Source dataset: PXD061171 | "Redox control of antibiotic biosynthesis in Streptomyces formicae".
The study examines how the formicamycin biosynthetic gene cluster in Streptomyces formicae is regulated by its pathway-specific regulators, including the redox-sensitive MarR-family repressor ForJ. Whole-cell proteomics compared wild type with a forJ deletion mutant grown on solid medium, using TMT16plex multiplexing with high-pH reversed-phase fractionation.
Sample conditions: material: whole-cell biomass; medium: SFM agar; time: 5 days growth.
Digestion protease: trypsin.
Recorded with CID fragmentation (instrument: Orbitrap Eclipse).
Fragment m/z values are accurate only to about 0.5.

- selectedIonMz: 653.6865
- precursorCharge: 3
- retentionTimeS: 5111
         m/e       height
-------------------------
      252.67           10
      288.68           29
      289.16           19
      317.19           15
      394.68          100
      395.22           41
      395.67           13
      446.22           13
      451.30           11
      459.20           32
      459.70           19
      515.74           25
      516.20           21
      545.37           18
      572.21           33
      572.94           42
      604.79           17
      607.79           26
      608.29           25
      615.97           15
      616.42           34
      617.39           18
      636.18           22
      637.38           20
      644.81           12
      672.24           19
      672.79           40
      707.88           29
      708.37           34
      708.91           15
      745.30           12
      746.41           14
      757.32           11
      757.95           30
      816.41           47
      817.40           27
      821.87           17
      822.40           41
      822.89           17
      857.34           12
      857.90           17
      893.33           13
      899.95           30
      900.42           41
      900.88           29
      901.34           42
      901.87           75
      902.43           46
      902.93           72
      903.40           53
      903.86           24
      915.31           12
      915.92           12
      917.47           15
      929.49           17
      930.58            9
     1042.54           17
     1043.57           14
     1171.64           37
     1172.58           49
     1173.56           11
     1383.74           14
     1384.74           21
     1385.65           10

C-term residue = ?
It is arginine (R).

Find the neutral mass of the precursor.
That works out to 1958.038 Da: (m/z − 1.00728) × 3.

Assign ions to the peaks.
288.68: b2(2+), 317.19: y3, 394.68: b4(2+), 446.22: y4, 459.20: b5(2+), 515.74: b6(2+), 545.37: y5, 572.21: b7(2+), 607.79: b8(2+), 616.42: y6, 617.39: y6+i, 672.79: b9(2+), 708.37: b10(2+), 745.30: y7, 757.32: b11(2+), 816.41: y8, 817.40: y8+i, 822.40: b12(2+), 857.90: b13(2+), 893.33: b14(2+), 900.42: b5-17, 917.47: b5, 929.49: y9, 930.58: y9+i, 1042.54: y10, 1043.57: y10+i, 1171.64: y11, 1383.74: y13

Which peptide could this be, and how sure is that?
* [TMTpro]-RDPDELIAEAVEAAR 0.99